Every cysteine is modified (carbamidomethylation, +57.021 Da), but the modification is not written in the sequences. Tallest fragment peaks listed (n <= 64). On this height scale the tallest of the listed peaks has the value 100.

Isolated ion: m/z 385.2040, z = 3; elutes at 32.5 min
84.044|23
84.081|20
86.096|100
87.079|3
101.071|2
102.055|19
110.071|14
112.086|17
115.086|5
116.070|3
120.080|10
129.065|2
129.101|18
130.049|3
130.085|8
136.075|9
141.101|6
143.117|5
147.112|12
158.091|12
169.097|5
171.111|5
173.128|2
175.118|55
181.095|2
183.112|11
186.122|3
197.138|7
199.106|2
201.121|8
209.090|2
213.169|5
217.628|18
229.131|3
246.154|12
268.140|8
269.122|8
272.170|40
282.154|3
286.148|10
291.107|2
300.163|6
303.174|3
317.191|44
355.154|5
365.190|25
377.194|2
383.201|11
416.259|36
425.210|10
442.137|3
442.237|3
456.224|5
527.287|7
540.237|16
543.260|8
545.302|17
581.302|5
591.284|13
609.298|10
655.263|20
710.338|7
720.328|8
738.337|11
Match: ERPPEEVAAR
Certainty: 90%
Not ruled out: n/a
PTMs: none
Monoisotopic mass: 1152.5887 Da
Share of listed intensity explained: 49%
Backbone bonds with an ion: 7 of 9
Fragment ions:
84.044 → immonium E-H2O
102.055 → a1
112.086 → immonium R-NH3
143.117 → internal VA-CO
158.091 → y1-NH3
171.111 → internal VA
175.118 → y1
229.131 → y2-NH3
246.154 → y2
268.140 → b2-H2O
269.122 → b2-NH3
286.148 → b2
300.163 → y3-NH3
317.191 → y3
365.190 → b3-H2O
377.194 → y7-H2O²⁺
383.201 → b3
416.259 → y4
527.287 → y5-H2O
545.302 → y5
581.302 → a5
591.284 → b5-H2O
609.298 → b5
710.338 → a6
720.328 → b6-H2O
738.337 → b6

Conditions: The origin of the sample is Mus musculus. Experimental condition: treatment: proximity labeling with Lamp1 bait. The proteins had been digested by trypsin. Instrument: Q Exactive; fragmentation: HCD.